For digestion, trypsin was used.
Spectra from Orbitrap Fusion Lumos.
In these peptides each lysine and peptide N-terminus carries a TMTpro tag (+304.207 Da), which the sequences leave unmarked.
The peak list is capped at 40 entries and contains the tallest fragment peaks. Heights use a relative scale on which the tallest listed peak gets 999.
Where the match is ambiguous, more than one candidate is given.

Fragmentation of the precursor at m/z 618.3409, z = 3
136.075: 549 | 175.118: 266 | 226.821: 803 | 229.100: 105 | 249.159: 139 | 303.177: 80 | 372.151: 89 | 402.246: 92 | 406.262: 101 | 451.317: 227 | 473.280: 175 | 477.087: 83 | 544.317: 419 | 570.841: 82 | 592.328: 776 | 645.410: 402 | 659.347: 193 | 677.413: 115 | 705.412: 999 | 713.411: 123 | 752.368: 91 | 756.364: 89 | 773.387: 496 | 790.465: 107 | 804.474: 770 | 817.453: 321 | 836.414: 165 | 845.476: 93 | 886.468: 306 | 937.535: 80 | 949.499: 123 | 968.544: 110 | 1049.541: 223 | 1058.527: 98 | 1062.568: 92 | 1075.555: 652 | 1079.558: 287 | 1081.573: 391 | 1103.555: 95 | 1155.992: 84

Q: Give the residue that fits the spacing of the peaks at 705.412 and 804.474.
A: The observed gap, 99.062, agrees with the residue mass of valine (V), 99.068.

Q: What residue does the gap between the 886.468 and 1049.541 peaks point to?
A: It works out to 163.073, which fits tyrosine (Y) (residue mass 163.063).

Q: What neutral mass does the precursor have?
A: Neutral mass = 3 × (m/z − 1.00728) = 1852.001 Da.

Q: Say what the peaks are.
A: 175.118: y1+ +R; 303.177: y2+ +Q; 402.246: y3+ +V; 473.280: y4+ +A; 544.317: y5+ +A; 659.347: y6+ +D; 773.387: y7+ +N; 886.468: y8+ +L; 1049.541: y9+ +Y; 406.262: b1+ +T; 592.328: b3+ +GE; 705.412: b4+ +L; 804.474: b5+ +V; 756.364: y7-NH3+; 677.413: a4+; 372.151: int NDAA; 136.075: imm. Y

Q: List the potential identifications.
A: TGELVYLNDAAVQR
Estimated probability: 99%